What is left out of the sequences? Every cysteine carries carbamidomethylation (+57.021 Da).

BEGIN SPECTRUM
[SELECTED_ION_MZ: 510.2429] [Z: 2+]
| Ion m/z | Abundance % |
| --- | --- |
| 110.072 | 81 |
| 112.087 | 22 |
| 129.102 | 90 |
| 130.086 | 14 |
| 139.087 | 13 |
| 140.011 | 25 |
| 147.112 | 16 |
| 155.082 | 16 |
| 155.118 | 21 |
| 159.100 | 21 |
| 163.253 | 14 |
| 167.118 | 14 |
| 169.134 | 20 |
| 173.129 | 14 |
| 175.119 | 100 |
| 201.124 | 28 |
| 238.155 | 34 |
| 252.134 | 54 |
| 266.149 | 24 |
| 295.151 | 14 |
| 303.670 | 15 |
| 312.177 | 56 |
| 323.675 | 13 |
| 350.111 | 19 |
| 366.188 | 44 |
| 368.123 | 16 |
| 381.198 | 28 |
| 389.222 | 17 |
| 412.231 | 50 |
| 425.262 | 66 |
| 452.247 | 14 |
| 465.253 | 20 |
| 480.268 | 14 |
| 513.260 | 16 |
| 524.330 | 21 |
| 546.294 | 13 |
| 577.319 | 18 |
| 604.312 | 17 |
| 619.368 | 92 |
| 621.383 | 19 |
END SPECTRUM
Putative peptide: none found
Neutral mass: 1018.471 Da

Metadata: In terms of species, the sample is from Homo sapiens. Sample conditions: material: cultured cells (cell line). Instrument | Q Exactive HF.